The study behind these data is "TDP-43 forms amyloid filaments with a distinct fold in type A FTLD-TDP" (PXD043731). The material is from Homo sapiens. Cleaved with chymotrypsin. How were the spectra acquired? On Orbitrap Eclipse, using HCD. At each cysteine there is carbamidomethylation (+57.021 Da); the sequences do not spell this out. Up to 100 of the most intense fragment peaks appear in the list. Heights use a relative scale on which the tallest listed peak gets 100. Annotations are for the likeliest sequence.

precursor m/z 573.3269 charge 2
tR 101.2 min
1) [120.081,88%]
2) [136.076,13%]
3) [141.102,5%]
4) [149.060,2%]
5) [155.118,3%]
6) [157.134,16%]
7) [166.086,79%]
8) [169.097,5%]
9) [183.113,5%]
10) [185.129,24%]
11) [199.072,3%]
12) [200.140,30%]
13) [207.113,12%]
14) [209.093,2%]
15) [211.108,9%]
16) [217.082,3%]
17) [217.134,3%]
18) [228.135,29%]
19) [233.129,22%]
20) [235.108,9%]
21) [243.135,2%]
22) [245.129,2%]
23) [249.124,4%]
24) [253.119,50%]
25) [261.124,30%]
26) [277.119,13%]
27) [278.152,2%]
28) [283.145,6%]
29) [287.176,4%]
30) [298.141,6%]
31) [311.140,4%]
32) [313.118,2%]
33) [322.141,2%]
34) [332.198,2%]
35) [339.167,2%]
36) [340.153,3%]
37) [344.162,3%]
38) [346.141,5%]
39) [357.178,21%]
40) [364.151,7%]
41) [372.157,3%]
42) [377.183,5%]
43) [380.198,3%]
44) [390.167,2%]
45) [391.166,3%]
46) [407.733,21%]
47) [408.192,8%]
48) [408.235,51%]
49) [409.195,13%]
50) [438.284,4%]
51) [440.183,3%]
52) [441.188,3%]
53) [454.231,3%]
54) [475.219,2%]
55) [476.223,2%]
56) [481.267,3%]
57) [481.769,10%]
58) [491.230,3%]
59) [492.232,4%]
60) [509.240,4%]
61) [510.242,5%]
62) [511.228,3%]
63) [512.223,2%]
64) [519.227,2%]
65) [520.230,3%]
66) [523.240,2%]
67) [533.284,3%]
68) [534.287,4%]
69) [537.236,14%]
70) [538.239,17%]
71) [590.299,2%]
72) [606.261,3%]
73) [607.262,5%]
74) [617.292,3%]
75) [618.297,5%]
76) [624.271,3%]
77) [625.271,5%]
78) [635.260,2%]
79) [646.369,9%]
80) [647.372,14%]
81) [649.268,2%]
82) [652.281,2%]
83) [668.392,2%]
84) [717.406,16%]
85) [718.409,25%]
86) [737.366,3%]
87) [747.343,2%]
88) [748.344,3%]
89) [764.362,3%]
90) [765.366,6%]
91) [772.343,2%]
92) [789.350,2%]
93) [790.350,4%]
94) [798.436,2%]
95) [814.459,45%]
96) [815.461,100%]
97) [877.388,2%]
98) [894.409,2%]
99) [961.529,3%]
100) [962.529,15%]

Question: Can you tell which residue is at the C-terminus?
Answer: Residue: phenylalanine (F).

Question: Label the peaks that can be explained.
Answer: y1 = 166.086, y4 = 377.183, y5 = 533.284, y6 = 646.369, y7 = 717.406, y8 = 814.459, y8^2 = 407.733, y9 = 961.529, y9^2 = 481.267, b2 = 185.129, b3 = 332.198, a2 = 157.134, PALR internal = 438.284, Imm-F = 120.081

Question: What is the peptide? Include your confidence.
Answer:
1. ALFPALRPGGF [99%]

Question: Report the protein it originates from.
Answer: Sequestosome-1 (SQSTM1, Q13501), residues 53 to 63.

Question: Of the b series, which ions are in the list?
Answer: b2 and b3.

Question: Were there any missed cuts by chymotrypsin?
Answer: Yes; the enzyme missed 2, after L2 and L6.